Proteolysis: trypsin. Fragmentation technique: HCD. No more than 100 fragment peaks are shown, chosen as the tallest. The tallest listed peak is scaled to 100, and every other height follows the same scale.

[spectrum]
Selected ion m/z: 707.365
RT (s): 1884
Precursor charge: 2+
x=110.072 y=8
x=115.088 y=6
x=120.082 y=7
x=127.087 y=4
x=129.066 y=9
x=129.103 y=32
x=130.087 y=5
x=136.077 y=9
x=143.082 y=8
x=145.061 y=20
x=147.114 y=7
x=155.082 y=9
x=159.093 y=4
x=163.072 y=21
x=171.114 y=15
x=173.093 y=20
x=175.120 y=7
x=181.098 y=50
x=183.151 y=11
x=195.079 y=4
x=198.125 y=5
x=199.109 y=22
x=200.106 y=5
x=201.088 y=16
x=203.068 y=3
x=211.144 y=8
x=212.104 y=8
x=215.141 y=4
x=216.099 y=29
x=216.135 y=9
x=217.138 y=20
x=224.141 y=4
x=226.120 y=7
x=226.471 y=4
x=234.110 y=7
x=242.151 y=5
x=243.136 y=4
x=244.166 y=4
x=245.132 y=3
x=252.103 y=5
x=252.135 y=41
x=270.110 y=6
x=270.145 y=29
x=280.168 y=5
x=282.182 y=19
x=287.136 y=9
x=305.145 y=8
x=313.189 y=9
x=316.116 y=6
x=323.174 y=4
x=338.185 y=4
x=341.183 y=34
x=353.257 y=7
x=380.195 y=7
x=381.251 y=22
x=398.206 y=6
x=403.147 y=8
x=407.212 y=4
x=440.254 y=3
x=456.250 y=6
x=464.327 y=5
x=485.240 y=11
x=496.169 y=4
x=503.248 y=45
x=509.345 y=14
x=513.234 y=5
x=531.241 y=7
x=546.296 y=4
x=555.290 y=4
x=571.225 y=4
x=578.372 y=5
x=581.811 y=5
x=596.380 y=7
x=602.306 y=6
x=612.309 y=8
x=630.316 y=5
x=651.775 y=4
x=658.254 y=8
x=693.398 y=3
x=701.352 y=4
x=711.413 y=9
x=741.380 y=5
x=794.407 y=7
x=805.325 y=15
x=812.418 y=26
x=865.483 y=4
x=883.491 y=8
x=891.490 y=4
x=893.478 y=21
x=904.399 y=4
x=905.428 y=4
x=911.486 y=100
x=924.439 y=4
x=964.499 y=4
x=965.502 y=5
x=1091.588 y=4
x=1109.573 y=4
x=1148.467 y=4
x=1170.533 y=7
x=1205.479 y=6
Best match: AEDSKPLAVPTAAGS [99%]
Modifications: none
Elemental formula: C60H100N16O23
Monoisotopic mass: 1412.7147 Da
Share of listed intensity explained: 53%
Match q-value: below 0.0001
Precursor neutral mass: 1412.715 Da
Stretches of unproven order: A1-E2, P6-L7, P10-T11, G14-S15
What each peak is: 145.06 is y(2)-H2O, 163.07 is y(2), 173.09 is a(2), 201.09 is b(2), 216.10 is y(3)-H2O, 234.11 is y(3), 252.14 is PTA-H2O internal, 270.15 is PTA internal, 282.18 is PLA internal, 287.14 is y(4)-H2O, 305.15 is y(4), 313.19 is SKP internal, 316.12 is b(3), 341.18 is PTAA internal, 381.25 is PLAV internal, 398.21 is PTAAG internal, 403.15 is b(4), 456.25 is b(9)²⁺, 485.24 is y(6)-H2O, 503.25 is y(6), 513.23 is b(5)-H2O, 531.24 is b(5), 546.30 is b(11)-H2O²⁺, 555.29 is b(11)²⁺, 581.81 is b(12)-H2O²⁺, 741.38 is b(7), 794.41 is b(8)-H2O, 812.42 is b(8), 865.48 is y(10)-H2O, 883.49 is y(10), 893.48 is b(9)-H2O, 911.49 is b(9), 1091.59 is b(11)-H2O, 1109.57 is b(11)